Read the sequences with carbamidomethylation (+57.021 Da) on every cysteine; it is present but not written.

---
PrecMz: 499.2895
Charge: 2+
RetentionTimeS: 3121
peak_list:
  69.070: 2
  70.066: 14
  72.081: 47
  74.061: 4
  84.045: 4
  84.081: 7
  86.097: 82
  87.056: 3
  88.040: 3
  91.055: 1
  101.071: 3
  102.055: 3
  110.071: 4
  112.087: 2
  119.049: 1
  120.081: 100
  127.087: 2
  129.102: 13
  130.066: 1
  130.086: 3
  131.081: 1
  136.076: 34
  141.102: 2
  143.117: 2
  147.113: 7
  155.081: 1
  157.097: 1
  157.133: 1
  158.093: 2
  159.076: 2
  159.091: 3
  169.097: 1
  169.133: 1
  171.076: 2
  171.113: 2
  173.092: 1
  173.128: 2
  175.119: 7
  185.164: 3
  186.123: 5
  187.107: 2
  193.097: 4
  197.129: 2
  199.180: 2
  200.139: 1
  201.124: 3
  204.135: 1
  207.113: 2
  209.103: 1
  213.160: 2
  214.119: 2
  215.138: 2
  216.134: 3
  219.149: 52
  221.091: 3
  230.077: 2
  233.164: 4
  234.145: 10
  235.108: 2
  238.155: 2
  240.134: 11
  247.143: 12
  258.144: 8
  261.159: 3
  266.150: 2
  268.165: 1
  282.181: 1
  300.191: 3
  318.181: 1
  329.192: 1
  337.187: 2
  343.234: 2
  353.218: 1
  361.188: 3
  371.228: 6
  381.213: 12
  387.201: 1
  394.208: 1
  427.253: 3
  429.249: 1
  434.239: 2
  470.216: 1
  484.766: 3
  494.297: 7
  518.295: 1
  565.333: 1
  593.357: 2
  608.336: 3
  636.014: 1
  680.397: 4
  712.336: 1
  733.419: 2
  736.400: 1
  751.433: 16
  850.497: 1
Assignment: FVASVLFSK
Est. probability: 0.99
Elemental formula: C49H76N10O12
Bond coverage: 7 of 8
Species: Phaeodactylum tricornutum
Measured neutral mass: 996.564 Da
Peak assignments:
72.08 Imm-V
84.08 Imm-K-NH3
86.10 Imm-L/I
120.08 Imm-F
129.10 y1-H2O
130.09 y1-NH3
131.08 internal AS-CO
143.12 internal VA-CO
147.11 y1
159.08 internal AS
169.10 internal SV-H2O
171.11 internal VA
185.16 internal VL-CO
187.11 internal SV
207.11 internal FS-CO
213.16 internal VL
216.13 y2-H2O
219.15 a2
233.16 internal LF-CO
234.15 y2
235.11 internal FS
240.13 internal VAS-H2O
247.14 b2
258.14 internal VAS
261.16 internal LF
282.18 internal SVL-H2O
300.19 internal SVL
318.18 b3
371.23 internal ASVL
381.21 y3
387.20 b4-H2O
494.30 y4
680.40 y6
733.42 y7-H2O
751.43 y7
850.50 y8

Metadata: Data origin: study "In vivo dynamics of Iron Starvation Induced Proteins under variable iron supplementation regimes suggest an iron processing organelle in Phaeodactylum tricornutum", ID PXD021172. The sample originates from Phaeodactylum tricornutum. The proteins were cleaved with trypsin. Measured on Q Exactive Plus.